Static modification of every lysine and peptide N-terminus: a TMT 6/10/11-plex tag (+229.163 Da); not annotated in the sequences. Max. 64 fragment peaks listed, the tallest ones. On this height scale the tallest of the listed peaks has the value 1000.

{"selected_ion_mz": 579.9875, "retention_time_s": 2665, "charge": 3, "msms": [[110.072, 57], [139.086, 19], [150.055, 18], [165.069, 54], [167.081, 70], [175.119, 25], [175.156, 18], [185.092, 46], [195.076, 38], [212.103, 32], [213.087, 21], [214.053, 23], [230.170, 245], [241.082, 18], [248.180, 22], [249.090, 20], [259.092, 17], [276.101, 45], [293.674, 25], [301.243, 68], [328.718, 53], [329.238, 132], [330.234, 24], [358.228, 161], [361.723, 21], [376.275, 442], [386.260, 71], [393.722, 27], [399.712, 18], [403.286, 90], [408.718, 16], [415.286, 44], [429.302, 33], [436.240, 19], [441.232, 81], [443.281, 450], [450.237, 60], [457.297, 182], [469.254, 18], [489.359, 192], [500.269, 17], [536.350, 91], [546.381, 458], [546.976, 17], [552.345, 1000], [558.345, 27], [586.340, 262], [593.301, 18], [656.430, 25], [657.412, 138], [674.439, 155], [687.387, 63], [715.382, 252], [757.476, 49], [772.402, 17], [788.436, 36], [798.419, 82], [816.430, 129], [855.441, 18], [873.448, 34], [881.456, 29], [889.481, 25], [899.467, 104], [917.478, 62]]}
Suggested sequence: QVEETTM(ox)QGLK (prob. 0.99)
Modified residues: oxidation on M7
Explained intensity: 53%
Bond coverage: 10 of 10
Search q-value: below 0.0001
Order not shown by the fragments: none
Marked peaks:
- 230.17: cleaved tag
- 241.08: int EE-H2O
- 249.09: int TM(ox)
- 259.09: int EE
- 276.10: int M(ox)Q
- 330.23: a1
- 358.23: b1
- 376.28: y1
- 429.30: a2
- 457.30: b2
- 489.36: y2
- 546.38: y3
- 558.35: a3
- 586.34: b3
- 656.43: y4-H2O
- 657.41: y4-NH3
- 674.44: y4
- 687.39: a4
- 715.38: b4
- 757.48: y5-CH4SO
- 788.44: a5
- 798.42: b5-H2O
- 816.43: b5
- 889.48: a6
- 899.47: b6-H2O
- 917.48: b6

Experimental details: The analysed material came from Equus caballus. Recorded for this sample: strain: Warmblood; material: gluteus medius muscle; mixed groups: myofibrillar myopathy and control horses in one TMT10 set; extract: RIPA buffer protein extract, tryptic peptides. Proteolytic enzyme: trypsin. Instrument | Q Exactive HF.